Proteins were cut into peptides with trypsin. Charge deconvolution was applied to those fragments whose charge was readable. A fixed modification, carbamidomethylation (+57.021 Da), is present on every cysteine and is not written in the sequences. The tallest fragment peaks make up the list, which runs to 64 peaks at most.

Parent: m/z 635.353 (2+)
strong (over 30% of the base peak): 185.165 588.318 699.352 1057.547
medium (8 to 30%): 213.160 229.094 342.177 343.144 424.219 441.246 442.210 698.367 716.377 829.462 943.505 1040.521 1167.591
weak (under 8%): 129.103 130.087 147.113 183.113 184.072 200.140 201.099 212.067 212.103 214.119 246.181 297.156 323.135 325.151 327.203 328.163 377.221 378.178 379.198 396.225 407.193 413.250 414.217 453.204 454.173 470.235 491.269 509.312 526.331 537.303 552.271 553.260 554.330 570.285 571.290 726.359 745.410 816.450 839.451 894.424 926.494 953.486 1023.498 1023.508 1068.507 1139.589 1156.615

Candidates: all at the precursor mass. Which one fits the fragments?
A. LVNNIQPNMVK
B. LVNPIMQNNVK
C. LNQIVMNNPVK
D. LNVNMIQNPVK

Select A (LVNNIQPNMVK). Matched ions (b and y): 14 for A, 7 for B, 3 for C and 7 for D.

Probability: 99%
What each peak is:
- 147.113: y1
- 246.181: y2
- 377.221: y3
- 491.269: y4
- 588.318: y5
- 716.377: y6
- 829.462: y7
- 943.505: y8
- 1057.547: y9
- 1156.615: y10
- 213.160: b2
- 327.203: b3
- 441.246: b4
- 554.330: b5
- 129.103: y1-18
- 130.087: y1-17
- 571.290: y5-17
- 699.352: y6-17
- 1040.521: y9-17
- 1139.589: y10-17
- 424.219: b4-17
- 537.303: b5-17
- 185.165: a2
- 413.250: a4
- 201.099: internal NN-28
- 212.103: internal PN
- 214.119: internal VN
- 229.094: internal NN
- 328.163: internal VNN
- 342.177: internal NNI
- 343.144: internal PNM
- 442.210: internal PNMV
- 470.235: internal NNIQ